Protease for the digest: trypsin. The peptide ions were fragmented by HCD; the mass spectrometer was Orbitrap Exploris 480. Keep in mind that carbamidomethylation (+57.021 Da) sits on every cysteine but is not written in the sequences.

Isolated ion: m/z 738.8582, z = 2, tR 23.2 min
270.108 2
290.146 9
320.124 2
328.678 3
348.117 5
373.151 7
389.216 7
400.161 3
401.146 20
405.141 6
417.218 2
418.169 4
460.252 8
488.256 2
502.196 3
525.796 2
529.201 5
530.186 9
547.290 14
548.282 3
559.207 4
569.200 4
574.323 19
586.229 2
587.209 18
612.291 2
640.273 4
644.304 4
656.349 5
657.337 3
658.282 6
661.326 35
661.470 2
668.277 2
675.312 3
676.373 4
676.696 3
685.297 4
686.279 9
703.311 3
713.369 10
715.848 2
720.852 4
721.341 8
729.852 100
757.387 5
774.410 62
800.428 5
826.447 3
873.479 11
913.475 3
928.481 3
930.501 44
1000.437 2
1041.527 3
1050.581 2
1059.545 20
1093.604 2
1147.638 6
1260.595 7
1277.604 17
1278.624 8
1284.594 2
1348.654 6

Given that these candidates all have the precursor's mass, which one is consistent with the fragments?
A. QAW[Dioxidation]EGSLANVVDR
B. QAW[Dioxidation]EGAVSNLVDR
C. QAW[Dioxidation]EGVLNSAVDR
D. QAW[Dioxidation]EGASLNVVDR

Option C, QAW[Dioxidation]EGVLNSAVDR. b and y ions with a match: 8 for A, 8 for B, 12 for C and 8 for D.

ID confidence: very likely, 90%
Marked peaks: y2+ (290.146); int W[Dioxidation]E-CO (320.124); int W[Dioxidation]E (348.117); y3+ (389.216); b3-H2O+ (400.161); b3-NH3+ (401.146); int W[Dioxidation]EG (405.141); b3+ (418.169); y4+ (460.252); b4-H2O+ (529.201); b4-NH3+ (530.186); b5-H2O+ (586.229); b5-NH3+ (587.209); y6-NH3+ (644.304); y6+ (661.326); a6+ (675.312); b6-H2O+ (685.297); b6-NH3+ (686.279); b6+ (703.311); prec-H2O++ (729.852); y7-NH3+ (757.387); y7+ (774.410); y8+ (873.479); y9-NH3+ (913.475); y9+ (930.501); b9-NH3+ (1000.437); y10-H2O+ (1041.527); y10+ (1059.545); y11-NH3+ (1260.595); y11+ (1277.604); b12-H2O+ (1284.594); y12+ (1348.654)